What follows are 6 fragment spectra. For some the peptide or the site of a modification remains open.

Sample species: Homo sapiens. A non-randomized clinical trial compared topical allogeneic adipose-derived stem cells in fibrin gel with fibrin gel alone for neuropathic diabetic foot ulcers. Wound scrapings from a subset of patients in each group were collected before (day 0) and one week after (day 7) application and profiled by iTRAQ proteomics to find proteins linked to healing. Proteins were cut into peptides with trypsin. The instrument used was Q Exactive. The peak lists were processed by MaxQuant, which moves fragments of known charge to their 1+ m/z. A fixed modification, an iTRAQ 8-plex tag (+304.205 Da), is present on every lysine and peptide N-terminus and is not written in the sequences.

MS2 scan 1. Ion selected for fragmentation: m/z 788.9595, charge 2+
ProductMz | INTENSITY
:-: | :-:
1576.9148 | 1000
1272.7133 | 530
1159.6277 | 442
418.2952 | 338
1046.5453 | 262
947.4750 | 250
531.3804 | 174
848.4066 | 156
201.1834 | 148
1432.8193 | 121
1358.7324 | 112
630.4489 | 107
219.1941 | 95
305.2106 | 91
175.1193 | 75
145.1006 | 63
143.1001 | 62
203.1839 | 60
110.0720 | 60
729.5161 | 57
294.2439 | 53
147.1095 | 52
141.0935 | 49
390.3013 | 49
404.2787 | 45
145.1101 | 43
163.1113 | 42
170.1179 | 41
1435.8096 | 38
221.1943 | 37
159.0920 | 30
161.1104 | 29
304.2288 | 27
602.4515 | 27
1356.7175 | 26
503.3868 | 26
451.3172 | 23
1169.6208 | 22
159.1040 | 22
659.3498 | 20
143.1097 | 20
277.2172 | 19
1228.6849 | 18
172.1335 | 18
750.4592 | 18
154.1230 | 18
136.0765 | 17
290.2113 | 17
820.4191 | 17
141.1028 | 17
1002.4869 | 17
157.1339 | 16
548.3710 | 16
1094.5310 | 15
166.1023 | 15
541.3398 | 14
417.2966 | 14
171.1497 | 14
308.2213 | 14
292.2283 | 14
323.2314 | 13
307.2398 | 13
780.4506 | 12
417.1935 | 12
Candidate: unidentified

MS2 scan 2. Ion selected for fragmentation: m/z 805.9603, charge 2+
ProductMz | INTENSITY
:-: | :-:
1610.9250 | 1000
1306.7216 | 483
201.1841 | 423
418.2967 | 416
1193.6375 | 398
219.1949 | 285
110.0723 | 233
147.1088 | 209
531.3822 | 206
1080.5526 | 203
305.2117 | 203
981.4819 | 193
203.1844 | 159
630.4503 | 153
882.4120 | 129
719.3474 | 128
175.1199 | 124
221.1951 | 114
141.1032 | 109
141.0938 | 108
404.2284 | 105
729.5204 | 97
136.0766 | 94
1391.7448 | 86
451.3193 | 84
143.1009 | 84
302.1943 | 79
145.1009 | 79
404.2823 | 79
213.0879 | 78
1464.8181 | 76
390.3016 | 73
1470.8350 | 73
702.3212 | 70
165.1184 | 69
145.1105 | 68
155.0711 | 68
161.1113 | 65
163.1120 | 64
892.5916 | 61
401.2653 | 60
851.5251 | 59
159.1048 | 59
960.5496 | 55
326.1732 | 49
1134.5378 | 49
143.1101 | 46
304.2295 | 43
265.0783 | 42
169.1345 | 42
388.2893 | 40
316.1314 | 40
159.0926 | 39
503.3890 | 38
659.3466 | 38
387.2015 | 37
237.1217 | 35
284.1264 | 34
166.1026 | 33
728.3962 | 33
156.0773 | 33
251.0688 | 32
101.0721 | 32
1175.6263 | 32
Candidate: LLVVYPW[+31.9898]TQR, probability 90%
Bond coverage: 7 of 9
Fragment annotation: 175.1199 -> y1; 404.2284 -> y3; 719.3474 -> y5; 882.4120 -> y6; 981.4819 -> y7; 1080.5526 -> y8; 1193.6375 -> y9; 418.2967 -> b1; 531.3822 -> b2; 630.4503 -> b3; 729.5204 -> b4; 892.5916 -> b5; 387.2015 -> y3-NH3; 702.3212 -> y5-NH3; 1175.6263 -> y9-H2O; 390.3016 -> a1; 503.3890 -> a2; 1610.9250 -> prec; 101.0721 -> imm(Q); 136.0766 -> imm(Y); 159.0926 -> imm(W); 305.2117 -> intact tag

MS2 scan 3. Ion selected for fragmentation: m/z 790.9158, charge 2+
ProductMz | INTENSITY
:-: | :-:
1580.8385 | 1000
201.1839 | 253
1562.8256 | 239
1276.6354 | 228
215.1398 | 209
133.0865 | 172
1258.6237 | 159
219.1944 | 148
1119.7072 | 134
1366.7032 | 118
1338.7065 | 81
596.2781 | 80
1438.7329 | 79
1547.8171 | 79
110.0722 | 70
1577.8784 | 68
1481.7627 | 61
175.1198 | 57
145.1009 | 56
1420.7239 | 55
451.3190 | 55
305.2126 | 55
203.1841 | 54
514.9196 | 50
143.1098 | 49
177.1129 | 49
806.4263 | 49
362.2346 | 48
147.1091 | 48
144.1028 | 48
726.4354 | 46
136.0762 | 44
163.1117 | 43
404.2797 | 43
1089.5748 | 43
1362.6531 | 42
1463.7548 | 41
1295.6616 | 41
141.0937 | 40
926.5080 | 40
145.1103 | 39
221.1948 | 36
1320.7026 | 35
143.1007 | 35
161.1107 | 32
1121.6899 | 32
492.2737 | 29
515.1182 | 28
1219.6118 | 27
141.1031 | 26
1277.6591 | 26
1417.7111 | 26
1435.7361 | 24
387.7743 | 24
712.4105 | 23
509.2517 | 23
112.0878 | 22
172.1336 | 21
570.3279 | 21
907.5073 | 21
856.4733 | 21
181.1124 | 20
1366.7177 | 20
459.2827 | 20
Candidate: GNYSERVGAGAPV, probability 70% / something else, probability 30%
Fragment annotation: 215.1398 -> y2; 570.3279 -> y7; 726.4354 -> y8; 1219.6118 -> y12; 362.2346 -> b1; 1295.6616 -> b10; 1366.7032 -> b11; 1463.7548 -> b12; 1277.6591 -> b10-H2O; 1338.7065 -> a11; 1580.8385 -> prec; 112.0878 -> imm(R-NH3); 136.0762 -> imm(Y); 305.2126 -> intact tag

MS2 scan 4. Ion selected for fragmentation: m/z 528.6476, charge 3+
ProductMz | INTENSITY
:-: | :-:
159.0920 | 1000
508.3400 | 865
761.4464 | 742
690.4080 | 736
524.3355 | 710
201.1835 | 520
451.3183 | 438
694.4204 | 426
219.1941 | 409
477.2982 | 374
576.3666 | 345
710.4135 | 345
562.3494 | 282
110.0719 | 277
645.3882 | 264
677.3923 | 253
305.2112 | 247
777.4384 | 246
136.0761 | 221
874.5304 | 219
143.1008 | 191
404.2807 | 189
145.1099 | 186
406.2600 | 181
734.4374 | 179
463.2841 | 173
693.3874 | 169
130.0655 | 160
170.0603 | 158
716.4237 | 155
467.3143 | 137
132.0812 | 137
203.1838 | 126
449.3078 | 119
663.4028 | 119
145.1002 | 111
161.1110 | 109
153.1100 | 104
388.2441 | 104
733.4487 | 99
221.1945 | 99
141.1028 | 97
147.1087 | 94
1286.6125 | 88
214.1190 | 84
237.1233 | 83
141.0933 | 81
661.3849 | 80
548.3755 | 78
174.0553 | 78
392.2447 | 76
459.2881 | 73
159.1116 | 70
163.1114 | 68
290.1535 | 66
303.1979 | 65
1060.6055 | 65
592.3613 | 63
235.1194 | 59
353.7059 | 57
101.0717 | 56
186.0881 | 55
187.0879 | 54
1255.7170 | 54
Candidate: TAVNALW[+15.9949]GK, probability 70% / something else, probability 30%
Fragment annotation: 451.3183 -> y1; 508.3400 -> y2; 710.4135 -> y3; 406.2600 -> b1; 477.2982 -> b2; 576.3666 -> b3; 690.4080 -> b4; 761.4464 -> b5; 874.5304 -> b6; 693.3874 -> y3-NH3; 459.2881 -> b2-H2O; 449.3078 -> a2; 548.3755 -> a3; 733.4487 -> a5; 186.0881 -> internal NA; 214.1190 -> internal VN; 159.0920 -> imm(W); 305.2112 -> intact tag

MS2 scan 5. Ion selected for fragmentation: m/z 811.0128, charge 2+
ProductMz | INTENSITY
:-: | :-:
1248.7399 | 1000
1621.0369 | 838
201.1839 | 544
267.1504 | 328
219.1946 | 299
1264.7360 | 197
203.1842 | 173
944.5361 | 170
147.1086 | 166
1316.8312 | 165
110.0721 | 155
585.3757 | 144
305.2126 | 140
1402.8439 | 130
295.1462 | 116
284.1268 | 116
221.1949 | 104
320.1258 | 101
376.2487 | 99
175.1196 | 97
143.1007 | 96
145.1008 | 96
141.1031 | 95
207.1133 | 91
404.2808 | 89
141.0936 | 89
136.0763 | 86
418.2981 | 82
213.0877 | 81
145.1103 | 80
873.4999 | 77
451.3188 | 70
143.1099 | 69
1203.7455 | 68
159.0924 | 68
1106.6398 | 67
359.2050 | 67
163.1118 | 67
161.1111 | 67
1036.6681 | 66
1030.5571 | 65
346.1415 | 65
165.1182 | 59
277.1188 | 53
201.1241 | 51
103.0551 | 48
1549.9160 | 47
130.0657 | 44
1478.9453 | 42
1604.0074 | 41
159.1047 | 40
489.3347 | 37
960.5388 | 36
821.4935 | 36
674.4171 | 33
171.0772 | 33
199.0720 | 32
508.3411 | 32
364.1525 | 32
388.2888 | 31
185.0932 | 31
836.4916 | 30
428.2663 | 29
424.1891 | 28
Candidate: IAKDLLPSR, probability 55% / something else, probability 45%
Fragment annotation: 175.1196 -> y1; 359.2050 -> y3; 585.3757 -> y5; 1203.7455 -> y8; 418.2981 -> b1; 489.3347 -> b2; 1036.6681 -> b4; 1621.0369 -> prec; 305.2126 -> intact tag

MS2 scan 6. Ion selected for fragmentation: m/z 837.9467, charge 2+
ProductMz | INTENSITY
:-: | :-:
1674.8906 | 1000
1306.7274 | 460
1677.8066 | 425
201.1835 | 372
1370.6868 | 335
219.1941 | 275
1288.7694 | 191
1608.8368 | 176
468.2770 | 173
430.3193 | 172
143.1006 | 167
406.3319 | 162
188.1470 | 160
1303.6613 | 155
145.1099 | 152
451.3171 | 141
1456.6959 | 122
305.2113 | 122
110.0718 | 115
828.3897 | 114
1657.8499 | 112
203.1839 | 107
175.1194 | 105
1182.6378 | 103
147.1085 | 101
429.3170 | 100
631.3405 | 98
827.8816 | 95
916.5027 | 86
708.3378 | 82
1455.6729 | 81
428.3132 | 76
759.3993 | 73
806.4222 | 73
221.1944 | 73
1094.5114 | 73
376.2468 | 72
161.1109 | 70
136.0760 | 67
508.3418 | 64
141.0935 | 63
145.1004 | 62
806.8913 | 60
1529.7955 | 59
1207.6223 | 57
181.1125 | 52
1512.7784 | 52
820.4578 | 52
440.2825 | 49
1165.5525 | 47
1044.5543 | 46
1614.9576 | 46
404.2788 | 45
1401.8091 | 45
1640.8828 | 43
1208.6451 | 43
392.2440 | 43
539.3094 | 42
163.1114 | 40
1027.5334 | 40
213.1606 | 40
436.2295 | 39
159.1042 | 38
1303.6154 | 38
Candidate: YYQGGTYSK, probability 55% / something else, probability 45%
Fragment annotation: 451.3171 -> y1; 916.5027 -> y6; 1044.5543 -> y7; 1207.6223 -> y8; 468.2770 -> b1; 631.3405 -> b2; 759.3993 -> b3; 1027.5334 -> y7-NH3; 440.2825 -> a1; 1674.8906 -> prec; 136.0760 -> imm(Y); 305.2113 -> intact tag